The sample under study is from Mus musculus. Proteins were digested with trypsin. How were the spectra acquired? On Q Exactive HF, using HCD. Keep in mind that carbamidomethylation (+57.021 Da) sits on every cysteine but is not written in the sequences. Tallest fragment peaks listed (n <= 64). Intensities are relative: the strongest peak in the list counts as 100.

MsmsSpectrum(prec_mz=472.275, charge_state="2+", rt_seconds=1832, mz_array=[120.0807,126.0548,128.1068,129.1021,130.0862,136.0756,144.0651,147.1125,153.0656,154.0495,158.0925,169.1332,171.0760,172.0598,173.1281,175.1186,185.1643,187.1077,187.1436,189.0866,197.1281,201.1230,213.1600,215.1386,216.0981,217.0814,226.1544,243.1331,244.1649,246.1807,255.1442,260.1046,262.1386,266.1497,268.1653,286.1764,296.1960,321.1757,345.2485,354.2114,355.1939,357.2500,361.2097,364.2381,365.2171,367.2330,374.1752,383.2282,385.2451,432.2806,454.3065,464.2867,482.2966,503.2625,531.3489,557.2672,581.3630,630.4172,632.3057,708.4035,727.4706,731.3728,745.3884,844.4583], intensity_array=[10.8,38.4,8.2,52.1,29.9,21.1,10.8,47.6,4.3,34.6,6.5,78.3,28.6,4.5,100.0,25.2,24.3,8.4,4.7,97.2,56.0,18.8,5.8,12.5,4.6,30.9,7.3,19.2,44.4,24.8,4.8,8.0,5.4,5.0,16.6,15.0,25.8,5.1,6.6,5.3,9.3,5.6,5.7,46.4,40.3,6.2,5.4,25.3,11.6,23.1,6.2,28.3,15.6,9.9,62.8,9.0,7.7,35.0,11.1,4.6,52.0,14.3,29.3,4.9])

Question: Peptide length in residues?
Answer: 9 residues in total.

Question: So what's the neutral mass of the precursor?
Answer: With 1.00728 as the proton mass, (m/z − 1.00728) × 2 = 942.535 Da.

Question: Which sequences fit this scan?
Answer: SEPVVSVVK
Posterior probability: 99%

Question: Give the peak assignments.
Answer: [(147.1125, "y(1)"), (246.1807, "y(2)"), (345.2485, "y(3)"), (432.2806, "y(4)"), (531.3489, "y(5)"), (630.4172, "y(6)"), (727.4706, "y(7)"), (364.2381, "y(7)++"), (217.0814, "b(2)"), (129.1021, "y(1)-H2O"), (130.0862, "y(1)-NH3"), (189.0866, "a(2)"), (268.1653, "internal VVS-H2O"), (286.1764, "internal VVS"), (296.1960, "internal PVV"), (383.2282, "internal PVVS"), (385.2451, "internal VVSV"), (482.2966, "internal PVVSV"), (581.3630, "internal PVVSVV")]

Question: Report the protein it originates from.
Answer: Cytoskeleton-associated protein 2 (Ckap2, Q3V1H1), residues 290 to 298.

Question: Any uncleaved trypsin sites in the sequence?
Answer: None present.

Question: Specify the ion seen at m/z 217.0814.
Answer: m/z 217.0814: b(2), the first 2 residues (SE), charge 1+.